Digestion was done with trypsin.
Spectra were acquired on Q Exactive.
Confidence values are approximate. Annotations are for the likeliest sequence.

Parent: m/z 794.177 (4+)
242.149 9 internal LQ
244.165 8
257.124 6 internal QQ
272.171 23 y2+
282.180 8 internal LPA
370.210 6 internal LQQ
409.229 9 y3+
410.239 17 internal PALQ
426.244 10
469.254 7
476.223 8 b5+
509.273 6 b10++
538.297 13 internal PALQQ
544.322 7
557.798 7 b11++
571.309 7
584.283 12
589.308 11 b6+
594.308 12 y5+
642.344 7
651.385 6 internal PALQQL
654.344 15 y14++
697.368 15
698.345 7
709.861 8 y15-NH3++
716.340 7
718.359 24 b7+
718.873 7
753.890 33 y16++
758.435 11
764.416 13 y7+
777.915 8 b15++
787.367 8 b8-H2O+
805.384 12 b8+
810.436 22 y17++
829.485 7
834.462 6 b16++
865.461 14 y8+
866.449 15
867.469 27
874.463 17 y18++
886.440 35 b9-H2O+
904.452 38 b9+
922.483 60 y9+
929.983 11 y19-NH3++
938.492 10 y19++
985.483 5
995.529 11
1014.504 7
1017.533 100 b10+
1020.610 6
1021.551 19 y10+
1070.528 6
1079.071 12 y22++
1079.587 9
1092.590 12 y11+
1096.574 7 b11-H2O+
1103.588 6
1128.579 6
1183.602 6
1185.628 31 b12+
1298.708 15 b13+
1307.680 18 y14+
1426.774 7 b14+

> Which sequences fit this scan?
  (-17.03)-QAGVHIESVLPALQQLAQGGTAVGTGINAHPR - near certain, 99%
Further peaks fit a co-eluting peptide: LVGSEETPAEDASTQGLIDFFR, charge 3, m/z 794.72; its peaks: y3+ 469.25, y4+ 584.28, y5+ 697.37, b7+ 716.34, y7+ 867.47, y8+ 995.53, y10+ 1183.60